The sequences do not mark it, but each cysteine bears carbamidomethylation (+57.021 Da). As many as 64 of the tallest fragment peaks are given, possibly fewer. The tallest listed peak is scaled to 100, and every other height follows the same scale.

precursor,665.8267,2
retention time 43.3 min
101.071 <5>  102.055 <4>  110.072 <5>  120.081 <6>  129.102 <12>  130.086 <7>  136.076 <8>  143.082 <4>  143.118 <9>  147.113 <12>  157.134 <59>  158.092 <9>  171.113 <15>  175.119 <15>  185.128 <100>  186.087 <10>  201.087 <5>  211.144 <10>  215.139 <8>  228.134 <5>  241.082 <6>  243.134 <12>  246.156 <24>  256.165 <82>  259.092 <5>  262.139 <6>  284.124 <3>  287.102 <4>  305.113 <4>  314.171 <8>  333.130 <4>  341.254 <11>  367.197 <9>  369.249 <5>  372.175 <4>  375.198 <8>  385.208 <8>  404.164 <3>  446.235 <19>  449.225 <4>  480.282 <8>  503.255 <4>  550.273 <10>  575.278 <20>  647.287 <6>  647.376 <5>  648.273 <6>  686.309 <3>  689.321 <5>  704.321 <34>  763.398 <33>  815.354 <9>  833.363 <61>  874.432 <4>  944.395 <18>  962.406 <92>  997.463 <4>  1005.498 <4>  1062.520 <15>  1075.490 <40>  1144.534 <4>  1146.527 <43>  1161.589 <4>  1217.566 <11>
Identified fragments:
  175.119 y1 +R
  246.156 y2 +A
  375.198 y3 +E
  446.235 y4 +A
  575.278 y5 +E
  704.321 y6 +E
  833.363 y7 +Q[Deamidated]
  962.406 y8 +E
  1075.490 y9 +L
  1146.527 y10 +A
  1217.566 y11 +A
  185.128 b2 +LA
  256.165 b3 +A
  369.249 b4 +L
  158.092 y1-NH3
  686.309 y6-H2O
  815.354 y7-H2O
  944.395 y8-H2O
  480.282 b5-H2O
  157.134 a2
  341.254 a4
  143.082 internal AA
  201.087 internal EA
  215.139 internal LE-CO
  241.082 internal EQ[Deamidated]-H2O
  243.134 internal LE
  259.092 internal EQ[Deamidated]
  314.171 internal ALE
  372.175 internal LEQ[Deamidated]
  385.208 internal AALE
  102.055 imm E
Assignment: LAALEQ[Deamidated]EEAEAR, probability 0.99
Elemental formula: C55H91N15O23; Error: -1.8 ppm; Matched intensity: 75%; Bonds covered: 11 of 11; Source protein: Periplakin (PPL, O60437); Organism: Homo sapiens; Precursor neutral mass: 1329.639 Da

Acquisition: Species sampled: Homo sapiens. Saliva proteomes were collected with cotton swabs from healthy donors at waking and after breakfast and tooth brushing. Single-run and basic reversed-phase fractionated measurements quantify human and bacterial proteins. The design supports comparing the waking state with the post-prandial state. Conditions of this sample: material: saliva; clinical group: healthy; fraction: 6. The digestion used trypsin. Fragmented using HCD.